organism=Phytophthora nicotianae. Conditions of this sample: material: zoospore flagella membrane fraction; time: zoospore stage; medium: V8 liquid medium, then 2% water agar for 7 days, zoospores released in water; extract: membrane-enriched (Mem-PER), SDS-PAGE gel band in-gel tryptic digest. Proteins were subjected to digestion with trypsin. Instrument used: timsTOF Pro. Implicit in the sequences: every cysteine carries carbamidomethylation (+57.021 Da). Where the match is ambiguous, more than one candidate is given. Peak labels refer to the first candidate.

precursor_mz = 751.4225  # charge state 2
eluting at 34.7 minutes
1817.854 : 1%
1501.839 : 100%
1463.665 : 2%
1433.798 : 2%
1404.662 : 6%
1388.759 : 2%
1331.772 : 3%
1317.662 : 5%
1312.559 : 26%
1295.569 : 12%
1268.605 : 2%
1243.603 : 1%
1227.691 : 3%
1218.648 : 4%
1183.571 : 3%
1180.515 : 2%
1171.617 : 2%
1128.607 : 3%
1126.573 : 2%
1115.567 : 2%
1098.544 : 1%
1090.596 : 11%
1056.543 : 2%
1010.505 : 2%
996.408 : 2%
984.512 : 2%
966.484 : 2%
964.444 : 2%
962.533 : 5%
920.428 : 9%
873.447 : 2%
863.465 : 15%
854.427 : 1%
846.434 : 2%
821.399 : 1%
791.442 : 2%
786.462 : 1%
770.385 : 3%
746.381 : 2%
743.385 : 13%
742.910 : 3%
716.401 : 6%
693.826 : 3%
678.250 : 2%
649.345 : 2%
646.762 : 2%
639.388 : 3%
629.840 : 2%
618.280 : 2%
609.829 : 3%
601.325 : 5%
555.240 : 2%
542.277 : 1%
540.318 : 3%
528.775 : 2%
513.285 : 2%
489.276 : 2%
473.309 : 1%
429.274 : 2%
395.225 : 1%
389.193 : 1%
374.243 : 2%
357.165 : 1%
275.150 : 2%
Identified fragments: 374.24 = y3 +VQK, 473.31 = y4 +V, 716.40 = y6 +NE, 863.47 = y7 +F, 962.53 = y8 +V, 1090.60 = y9 +Q, 1218.65 = y10 +Q, 609.83 = y10++, 1388.76 = y12 +GI, 540.32 = b5, 639.39 = b6 +V, 786.46 = b7 +F, 1128.61 = b10 +NEV, 1227.69 = b11 +V, 846.43 = y7-NH3, 601.33 = y10-NH3++, 395.23 = b4-NH3, 742.91 = prec-NH3++, 1501.84 = prec
Ranking: {"IGIQQVFNEVVQK": 0.99}
Modified residues: none | Intensity explained: 54% | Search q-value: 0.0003 | Neutral mass: 1500.830 Da | Order not shown by the fragments: G2-I3, N8-E9, Q12-K13